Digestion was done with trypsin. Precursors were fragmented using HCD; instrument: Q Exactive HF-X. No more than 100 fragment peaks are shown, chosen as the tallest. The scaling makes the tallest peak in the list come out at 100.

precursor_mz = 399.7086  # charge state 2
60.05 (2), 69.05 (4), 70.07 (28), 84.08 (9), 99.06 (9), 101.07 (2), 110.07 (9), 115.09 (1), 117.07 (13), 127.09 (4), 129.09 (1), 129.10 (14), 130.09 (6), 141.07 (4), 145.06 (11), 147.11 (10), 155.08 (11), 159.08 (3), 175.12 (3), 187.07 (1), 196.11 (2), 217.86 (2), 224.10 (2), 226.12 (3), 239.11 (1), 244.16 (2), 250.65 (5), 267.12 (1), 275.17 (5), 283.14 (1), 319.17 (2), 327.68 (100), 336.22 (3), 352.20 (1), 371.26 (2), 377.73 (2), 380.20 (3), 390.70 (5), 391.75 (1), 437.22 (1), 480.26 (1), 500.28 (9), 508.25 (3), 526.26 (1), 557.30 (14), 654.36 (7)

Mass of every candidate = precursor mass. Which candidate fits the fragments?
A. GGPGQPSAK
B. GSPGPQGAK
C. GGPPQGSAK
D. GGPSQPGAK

B, namely GSPGPQGAK. Matched b and y ions by option: 1 for A, 8 for B, 2 for C and 4 for D.

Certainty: 99%
Assigned peaks:
y7++ 327.68
immonium P 70.07
y1-H2O 129.10
y6 557.30
a2 117.07
int(PG) 155.08
b2 145.06
y1 147.11
y5 500.28
immonium K-NH3 84.08
y7 654.36
y1-NH3 130.09
y3 275.17
parent-H2O++ 390.70
y5++ 250.65
int(PG-CO) 127.09
int(PGPQ) 380.20
int(PGPQGA) 508.25
int(PQ) 226.12
immonium S 60.05
b3-H2O 224.10
immonium Q 101.07
y7-NH3++ 319.17
int(PGPQG) 437.22
int(GPQ) 283.14